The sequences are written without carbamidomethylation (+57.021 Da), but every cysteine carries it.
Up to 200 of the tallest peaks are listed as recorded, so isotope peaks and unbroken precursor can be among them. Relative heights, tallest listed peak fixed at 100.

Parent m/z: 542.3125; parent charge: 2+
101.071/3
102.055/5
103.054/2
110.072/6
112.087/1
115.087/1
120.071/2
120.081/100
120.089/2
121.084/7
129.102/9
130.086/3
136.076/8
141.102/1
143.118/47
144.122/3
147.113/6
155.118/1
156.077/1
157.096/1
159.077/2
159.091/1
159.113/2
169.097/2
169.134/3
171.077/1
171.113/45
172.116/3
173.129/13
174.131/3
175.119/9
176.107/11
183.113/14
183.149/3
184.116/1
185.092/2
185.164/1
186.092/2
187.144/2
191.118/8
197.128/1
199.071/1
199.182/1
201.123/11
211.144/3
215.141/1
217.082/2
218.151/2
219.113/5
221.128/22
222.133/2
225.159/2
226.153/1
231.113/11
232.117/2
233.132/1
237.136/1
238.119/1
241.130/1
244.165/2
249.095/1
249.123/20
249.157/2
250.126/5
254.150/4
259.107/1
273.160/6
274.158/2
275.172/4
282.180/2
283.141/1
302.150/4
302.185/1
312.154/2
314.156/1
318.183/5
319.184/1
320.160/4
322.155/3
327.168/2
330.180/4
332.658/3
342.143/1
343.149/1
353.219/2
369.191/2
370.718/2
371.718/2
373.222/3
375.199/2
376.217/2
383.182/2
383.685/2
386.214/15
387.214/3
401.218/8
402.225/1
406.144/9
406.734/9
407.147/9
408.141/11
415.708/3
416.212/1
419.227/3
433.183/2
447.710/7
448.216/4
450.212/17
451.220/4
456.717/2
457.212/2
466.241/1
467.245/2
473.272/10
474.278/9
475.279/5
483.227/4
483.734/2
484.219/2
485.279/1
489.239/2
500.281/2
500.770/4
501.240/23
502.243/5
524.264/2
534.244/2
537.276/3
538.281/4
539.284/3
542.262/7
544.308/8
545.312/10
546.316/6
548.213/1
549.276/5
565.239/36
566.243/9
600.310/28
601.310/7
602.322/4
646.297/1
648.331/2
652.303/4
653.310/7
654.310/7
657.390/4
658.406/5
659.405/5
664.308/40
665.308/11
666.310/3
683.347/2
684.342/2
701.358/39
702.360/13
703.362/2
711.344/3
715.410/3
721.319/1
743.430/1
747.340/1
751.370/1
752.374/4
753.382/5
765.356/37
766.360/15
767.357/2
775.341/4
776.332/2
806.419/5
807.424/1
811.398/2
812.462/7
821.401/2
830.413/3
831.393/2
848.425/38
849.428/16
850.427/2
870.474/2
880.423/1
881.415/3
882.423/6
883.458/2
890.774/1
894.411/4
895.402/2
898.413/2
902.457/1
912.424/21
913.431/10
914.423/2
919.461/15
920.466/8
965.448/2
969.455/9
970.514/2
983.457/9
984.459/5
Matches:
1. ISAPLLNNNK (confidence 0.90)
Modified residues: none | Formula: C47H82N14O15 | Calculated monoisotopic mass: 1082.6084 Da | Mass error: +1.9 ppm | Backbone bonds with an ion: 7 of 9 | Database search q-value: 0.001 | Measured neutral mass: 1082.610 Da
Identified fragments:
mz,ion
129.102,y1-18
130.086,y1-17
147.113,y1
173.129,a2
174.131,a2 13C
183.113,b2-18
184.116,b2-18 13C
201.123,b2
244.165,a3
254.150,b3-18
375.199,y3
406.734,y7^2
489.239,y4
602.322,y5
715.410,y6
812.462,y7

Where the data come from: The digestion used trypsin. Fragmentation method: HCD.